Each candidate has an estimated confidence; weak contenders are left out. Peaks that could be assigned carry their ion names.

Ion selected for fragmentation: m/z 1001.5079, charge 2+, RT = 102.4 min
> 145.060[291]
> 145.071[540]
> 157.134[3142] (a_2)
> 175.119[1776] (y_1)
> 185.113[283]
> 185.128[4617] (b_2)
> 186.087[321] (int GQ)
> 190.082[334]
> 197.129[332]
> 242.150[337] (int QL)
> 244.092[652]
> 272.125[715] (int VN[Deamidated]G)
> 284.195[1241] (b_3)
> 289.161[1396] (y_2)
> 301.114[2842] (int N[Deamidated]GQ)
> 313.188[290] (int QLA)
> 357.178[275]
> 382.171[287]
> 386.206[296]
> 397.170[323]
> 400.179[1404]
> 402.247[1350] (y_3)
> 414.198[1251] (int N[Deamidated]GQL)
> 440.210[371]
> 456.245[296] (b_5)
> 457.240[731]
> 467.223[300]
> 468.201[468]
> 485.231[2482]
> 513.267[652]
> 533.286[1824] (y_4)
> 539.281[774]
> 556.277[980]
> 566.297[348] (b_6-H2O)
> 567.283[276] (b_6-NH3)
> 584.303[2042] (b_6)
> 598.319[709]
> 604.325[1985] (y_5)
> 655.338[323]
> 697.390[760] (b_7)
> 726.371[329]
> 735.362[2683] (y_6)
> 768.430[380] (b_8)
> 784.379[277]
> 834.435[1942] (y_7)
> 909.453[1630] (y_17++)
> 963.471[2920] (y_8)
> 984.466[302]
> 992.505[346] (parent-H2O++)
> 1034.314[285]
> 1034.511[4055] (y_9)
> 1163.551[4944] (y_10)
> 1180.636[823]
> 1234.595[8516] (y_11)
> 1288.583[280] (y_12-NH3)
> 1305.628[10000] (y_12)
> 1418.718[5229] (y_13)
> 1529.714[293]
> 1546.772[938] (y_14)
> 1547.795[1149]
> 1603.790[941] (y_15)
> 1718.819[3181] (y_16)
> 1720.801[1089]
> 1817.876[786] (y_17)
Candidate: AIVN[Deamidated]GQLAAEAEVMAMLNR (prob. 99%)
Modified residues: deamidation on N4 | Monoisotopic mass: 2001.0023 Da | Precursor mass error: -0.5 ppm | Share of listed intensity explained: 81% | Backbone bonds with an ion: 17 of 18 | From protein: 3-hydroxyacyl-[acyl-carrier-protein] dehydratase FabZ (fabZ, A1B8X8) | Protein positions: 159-177 | Precursor neutral mass: 2001.001 Da | Residues the ladder does not order: A1-I2

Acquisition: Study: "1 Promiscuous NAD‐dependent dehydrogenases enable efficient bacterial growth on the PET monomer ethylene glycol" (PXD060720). Species sampled: Paracoccus denitrificans SD1. Sample conditions: material: cells. The peptides come from proteins digested with trypsin. MS2 spectra: HCD, acquired on Orbitrap Exploris 480.